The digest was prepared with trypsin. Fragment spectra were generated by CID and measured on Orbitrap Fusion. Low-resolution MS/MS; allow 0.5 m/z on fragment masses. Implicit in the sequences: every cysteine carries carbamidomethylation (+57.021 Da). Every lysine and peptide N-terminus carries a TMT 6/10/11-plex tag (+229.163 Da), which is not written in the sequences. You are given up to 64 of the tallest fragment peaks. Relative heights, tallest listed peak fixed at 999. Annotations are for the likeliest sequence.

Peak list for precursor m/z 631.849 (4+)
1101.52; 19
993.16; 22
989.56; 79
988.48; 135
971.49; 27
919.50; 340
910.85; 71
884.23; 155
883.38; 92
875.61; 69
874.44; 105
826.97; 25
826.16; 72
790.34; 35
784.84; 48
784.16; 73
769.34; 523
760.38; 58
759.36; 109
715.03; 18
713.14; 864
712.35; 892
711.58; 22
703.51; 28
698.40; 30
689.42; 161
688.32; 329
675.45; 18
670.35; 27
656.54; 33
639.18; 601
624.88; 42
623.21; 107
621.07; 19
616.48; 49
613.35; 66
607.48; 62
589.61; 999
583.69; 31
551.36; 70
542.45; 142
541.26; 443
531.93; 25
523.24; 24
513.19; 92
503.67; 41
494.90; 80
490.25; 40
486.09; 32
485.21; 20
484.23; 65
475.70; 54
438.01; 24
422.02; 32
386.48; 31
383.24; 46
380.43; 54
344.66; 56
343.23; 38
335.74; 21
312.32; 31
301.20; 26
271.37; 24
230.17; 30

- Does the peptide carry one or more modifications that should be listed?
  No, nothing to report.

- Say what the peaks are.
  383.24 is y3, 484.23 is y4, 541.26 is y5, 688.32 is y6, 344.66 is y6 2+, 759.36 is y7, 874.44 is y8, 988.48 is y9, 494.90 is y9 2+, 1101.52 is y10, 551.36 is y10 2+, 624.88 is y11 2+, 589.61 is b7 2+, 639.18 is b8 2+, 712.35 is b9 2+, 769.34 is b10 2+, 826.16 is b11 2+, 883.38 is b12 2+, 919.50 is b13 2+, 523.24 is y5-H2O, 670.35 is y6-H2O, 485.21 is y4 isotope, 542.45 is y5 isotope, 689.42 is y6 isotope, 875.61 is y8 isotope, 989.56 is y9 isotope

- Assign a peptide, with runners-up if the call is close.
  * KLAAYGDVFINDAFGTAHR, very high

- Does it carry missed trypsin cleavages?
  After K1; 1 in total.